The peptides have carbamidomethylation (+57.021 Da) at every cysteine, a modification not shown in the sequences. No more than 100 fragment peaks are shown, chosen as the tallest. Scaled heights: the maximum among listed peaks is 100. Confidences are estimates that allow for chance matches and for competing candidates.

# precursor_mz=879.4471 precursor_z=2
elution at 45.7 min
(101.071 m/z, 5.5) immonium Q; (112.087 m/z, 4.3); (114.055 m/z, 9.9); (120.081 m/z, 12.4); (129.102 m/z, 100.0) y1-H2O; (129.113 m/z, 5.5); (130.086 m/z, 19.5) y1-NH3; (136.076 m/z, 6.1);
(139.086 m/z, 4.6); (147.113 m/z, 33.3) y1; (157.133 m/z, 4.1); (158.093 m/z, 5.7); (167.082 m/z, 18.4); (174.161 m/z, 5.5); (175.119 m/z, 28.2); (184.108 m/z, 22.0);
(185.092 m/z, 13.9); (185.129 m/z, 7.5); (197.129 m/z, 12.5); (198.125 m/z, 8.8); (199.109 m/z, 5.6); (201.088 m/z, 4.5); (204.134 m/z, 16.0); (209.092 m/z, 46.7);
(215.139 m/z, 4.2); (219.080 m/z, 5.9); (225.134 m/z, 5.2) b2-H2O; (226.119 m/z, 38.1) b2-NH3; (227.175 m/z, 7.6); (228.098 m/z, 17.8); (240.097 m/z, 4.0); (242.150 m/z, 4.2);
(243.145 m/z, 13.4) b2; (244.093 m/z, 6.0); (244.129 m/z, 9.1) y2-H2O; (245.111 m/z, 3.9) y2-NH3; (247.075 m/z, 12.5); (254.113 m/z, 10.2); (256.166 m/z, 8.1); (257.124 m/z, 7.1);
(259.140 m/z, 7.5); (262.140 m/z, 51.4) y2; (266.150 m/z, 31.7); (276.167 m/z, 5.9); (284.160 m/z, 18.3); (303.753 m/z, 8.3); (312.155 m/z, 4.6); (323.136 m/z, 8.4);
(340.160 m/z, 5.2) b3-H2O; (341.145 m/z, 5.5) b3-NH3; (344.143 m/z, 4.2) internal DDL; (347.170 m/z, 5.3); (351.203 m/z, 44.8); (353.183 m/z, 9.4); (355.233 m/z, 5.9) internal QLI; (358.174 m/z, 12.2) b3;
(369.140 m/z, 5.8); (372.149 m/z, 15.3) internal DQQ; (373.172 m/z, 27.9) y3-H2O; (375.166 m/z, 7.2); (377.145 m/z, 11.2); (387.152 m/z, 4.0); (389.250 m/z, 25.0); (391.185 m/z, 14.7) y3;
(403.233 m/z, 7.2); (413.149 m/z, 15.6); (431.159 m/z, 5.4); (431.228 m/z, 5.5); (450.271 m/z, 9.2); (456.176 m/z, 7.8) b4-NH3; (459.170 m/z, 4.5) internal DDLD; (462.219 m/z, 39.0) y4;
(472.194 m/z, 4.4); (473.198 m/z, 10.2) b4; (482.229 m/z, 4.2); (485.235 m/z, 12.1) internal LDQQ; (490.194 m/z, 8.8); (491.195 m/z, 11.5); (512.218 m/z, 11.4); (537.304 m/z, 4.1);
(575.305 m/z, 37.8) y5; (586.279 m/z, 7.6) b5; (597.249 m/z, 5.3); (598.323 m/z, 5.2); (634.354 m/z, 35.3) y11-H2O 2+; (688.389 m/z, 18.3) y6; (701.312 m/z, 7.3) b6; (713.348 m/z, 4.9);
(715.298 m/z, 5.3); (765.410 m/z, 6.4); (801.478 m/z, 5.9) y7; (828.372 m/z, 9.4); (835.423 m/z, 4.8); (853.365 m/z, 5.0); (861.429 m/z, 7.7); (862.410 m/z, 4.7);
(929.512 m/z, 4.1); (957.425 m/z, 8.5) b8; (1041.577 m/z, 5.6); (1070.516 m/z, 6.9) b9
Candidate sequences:
- NKDDLDQQLILAEDK, probability 99%
Mods: none
Matched intensity: 46%
Bond coverage: 12 of 14
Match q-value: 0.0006
Order not fixed by the main ion series: N1-K2

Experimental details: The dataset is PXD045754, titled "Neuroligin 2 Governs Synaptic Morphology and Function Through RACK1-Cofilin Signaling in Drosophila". organism=Drosophila melanogaster. Sample details: extract: affinity pull-down. The digest was prepared with trypsin. Fragmentation by HCD; spectra measured on Q Exactive.